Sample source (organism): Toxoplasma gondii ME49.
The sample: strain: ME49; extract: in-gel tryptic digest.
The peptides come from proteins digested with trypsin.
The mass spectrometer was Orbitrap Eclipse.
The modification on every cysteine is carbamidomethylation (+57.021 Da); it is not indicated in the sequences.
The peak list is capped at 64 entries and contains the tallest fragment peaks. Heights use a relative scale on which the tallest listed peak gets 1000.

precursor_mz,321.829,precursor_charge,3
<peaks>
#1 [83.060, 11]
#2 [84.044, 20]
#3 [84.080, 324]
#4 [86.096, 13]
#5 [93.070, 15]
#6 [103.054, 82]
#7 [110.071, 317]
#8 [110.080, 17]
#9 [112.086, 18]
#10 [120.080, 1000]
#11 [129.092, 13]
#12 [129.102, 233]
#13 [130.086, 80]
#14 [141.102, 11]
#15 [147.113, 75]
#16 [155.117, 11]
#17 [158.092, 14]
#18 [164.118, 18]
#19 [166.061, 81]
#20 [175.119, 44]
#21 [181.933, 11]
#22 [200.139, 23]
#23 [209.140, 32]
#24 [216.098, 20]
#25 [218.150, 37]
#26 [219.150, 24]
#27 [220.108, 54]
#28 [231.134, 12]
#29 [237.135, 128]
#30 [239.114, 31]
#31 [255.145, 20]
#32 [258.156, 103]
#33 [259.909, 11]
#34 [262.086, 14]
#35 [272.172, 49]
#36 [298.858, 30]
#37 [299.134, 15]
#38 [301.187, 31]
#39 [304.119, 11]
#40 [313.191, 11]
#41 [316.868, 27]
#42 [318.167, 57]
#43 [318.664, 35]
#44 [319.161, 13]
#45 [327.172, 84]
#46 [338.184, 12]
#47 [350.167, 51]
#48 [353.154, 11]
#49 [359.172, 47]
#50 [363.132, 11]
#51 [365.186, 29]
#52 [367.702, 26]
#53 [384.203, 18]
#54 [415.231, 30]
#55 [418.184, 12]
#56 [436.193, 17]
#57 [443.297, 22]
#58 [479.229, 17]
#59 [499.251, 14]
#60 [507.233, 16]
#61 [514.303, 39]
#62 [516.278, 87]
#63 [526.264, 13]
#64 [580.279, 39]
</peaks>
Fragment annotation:
mz,ion
147.113,y1 +K
218.150,y2 +A
365.186,y3 +M[+15.9949]
479.229,y4 +N
580.279,y5 +T
359.172,y6^2 +H
384.203,b3 +FVH
129.102,y1-H2O
130.086,y1-NH3
200.139,y2-H2O
301.187,y3-CH4SO
415.231,y4-CH4SO
516.278,y5-CH4SO
327.172,y6-CH4SO^2
350.167,y6-H2O^2
219.150,a2
209.140,internal-VH-CO
216.098,internal-TN
237.135,internal-VH
239.114,internal-HT
262.086,internal-NM[+15.9949]
338.184,internal-VHT
363.132,internal-TNM[+15.9949]
84.080,K-NH3 immonium
110.071,H immonium
120.080,F immonium
Possible peptides:
  FVHTNM[+15.9949]AK 0.99
Modifications: oxidation on M6; Molecular formula: C42H66N12O12S; Calculated monoisotopic mass: 962.4644 Da; Intensity explained: 74%; Cleavages seen: 6 of 7; Protein match: Ribosomal protein RPL4 (RPL4, S8ESF3); Position in protein: 71-78; Protein's organism: Toxoplasma gondii; Neutral mass: 962.465 Da